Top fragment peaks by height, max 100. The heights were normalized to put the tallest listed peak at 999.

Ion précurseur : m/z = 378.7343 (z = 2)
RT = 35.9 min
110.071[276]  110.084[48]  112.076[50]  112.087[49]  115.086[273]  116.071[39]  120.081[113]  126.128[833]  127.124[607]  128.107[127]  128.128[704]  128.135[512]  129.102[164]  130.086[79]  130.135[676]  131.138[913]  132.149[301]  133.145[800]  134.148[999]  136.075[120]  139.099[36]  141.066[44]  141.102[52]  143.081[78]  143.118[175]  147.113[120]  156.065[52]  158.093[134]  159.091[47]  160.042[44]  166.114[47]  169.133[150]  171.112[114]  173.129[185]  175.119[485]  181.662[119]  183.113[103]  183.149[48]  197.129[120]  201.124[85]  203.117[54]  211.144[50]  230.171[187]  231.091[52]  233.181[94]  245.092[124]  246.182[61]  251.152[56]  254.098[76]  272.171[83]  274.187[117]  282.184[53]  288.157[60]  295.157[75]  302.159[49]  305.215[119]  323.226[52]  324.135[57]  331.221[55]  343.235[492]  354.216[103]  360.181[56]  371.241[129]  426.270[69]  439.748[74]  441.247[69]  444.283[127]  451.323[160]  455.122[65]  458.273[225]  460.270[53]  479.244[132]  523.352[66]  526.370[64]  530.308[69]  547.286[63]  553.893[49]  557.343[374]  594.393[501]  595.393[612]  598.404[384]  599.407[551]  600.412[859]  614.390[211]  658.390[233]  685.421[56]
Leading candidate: AAGLTPVK, 90%
PTMs: none; Molecular formula: C34H61N9O10; Organism: Mycobacterium tuberculosis; Neutral mass: 755.454 Da; Order not shown by the fragments: G3-L4
Identified fragments: a(2) 115.09; y(1)-H2O 129.10; y(1)-NH3 130.09; b(2) 143.08; y(1) 147.11; y(2) 246.18; y(3) 343.24; y(4)-H2O 426.27; y(4) 444.28; y(6) 614.39; y(7) 685.42
Probably co-isolated: VTVSPVR [z=2] - y(1) 175.12; b(2) 201.12; y(2) 274.19; y(3) 371.24; y(4) 458.27; y(5) 557.34; y(6) 658.39

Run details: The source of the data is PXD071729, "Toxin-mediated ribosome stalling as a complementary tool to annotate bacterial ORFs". organism=Mycobacterium tuberculosis H37Rv. Enzyme: trypsin. Measured on Orbitrap Eclipse.